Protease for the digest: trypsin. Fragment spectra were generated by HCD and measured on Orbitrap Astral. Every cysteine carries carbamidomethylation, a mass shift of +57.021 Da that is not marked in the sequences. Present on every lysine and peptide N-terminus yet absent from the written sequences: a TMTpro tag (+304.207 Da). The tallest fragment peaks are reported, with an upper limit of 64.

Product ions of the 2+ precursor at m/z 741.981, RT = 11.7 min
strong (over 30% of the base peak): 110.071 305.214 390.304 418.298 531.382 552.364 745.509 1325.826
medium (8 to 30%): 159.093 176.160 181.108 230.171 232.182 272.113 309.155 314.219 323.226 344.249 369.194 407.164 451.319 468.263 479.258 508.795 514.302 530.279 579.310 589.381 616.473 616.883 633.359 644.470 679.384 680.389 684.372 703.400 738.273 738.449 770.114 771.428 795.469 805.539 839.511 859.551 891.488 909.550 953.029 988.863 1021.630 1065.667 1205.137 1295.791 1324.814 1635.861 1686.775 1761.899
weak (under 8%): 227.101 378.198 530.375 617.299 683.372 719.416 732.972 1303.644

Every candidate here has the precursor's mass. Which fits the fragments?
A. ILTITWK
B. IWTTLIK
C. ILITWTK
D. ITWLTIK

(C)

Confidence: 0.98
Fragment assignments:
159.093	W immonium
305.214	cleaved tag
390.304	a1
418.298	b1
451.319	y1
514.302	LITW internal
531.382	b2
552.364	y2
616.473	a3
644.470	b3
732.972	prec-H2O^2
738.449	y3
745.509	b4
839.511	y4
1065.667	y6